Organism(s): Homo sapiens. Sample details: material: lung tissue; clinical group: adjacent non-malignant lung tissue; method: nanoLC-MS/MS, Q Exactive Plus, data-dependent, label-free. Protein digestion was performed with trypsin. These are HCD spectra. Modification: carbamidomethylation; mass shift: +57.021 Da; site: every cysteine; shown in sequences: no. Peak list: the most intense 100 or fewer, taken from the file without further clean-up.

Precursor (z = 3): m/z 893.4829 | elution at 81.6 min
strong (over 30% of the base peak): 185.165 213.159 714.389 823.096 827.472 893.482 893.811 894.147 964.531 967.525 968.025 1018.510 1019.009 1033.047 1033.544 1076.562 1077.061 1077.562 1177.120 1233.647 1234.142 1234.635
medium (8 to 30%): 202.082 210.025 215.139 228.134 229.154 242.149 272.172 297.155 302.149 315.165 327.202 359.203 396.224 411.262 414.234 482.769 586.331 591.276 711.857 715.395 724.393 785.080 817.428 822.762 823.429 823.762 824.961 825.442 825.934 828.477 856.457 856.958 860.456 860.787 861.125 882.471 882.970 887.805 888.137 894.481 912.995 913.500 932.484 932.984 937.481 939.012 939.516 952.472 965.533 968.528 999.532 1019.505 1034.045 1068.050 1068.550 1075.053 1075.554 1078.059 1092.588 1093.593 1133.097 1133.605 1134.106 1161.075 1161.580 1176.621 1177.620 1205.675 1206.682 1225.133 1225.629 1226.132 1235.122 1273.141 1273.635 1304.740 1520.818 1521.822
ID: VINSLSMGIN[Deamidated]KSEVLQHIQNLSPR (99%)
Modified residues: deamidation on N10
Calculated mass: 2677.4221 Da
Bonds covered: 20 of 23
Protein's organism: Homo sapiens
Measured neutral mass: 2677.427 Da
Order not shown by the fragments: S12-E13, N20-L21, P23-R24
Peak identities:
mz,ion
185.165,a2
202.082,internal NS
213.159,b2
228.134,y4-NH3 2+
242.149,internal LQ
272.172,y2
297.155,internal INS-H2O
315.165,internal INS
327.202,b3
359.203,y3
396.224,b4-H2O
414.234,b4
482.769,y8 2+
586.331,y5
714.389,y6
715.395,y6 M+1
822.762,y22 3+
823.096,y22 3+ M+1
823.429,y22 3+ M+2
823.762,y22 3+ M+3
824.961,y14 2+
827.472,y7
828.477,y7 M+1
860.456,y23 3+
860.787,y23 3+ M+1
861.125,y23 3+ M+2
882.471,y15 2+
882.970,y15 2+ M+1
887.805,precursor-NH3 3+
888.137,precursor-NH3 3+ M+1
893.482,precursor 3+
893.811,precursor 3+ M+1
894.147,precursor 3+ M+2
894.481,precursor 3+ M+3
939.012,y16 2+
939.516,y16 2+ M+1
964.531,y8
965.533,y8 M+1
967.525,y17 2+
968.025,y17 2+ M+1
968.528,y17 2+ M+2
1033.047,y18 2+
1033.544,y18 2+ M+1
1034.045,y18 2+ M+2
1068.050,y19-NH3 2+
1068.550,y19-NH3 2+ M+1
1075.554,y9-NH3
1076.562,y19 2+
1077.061,y19 2+ M+1
1077.562,y19 2+ M+2
1078.059,y19 2+ M+3
1092.588,y9
1093.593,y9 M+1
1133.097,y20 2+
1133.605,y20 2+ M+1
1134.106,y20 2+ M+2
1176.621,y21 2+
1177.120,y21 2+ M+1
1177.620,y21 2+ M+2
1205.675,y10
1206.682,y10 M+1
1225.133,y22-NH3 2+
1225.629,y22-NH3 2+ M+1
1226.132,y22-NH3 2+ M+2
1233.647,y22 2+
1234.142,y22 2+ M+1
1234.635,y22 2+ M+2
1304.740,y11
1520.818,y13
1521.822,y13 M+1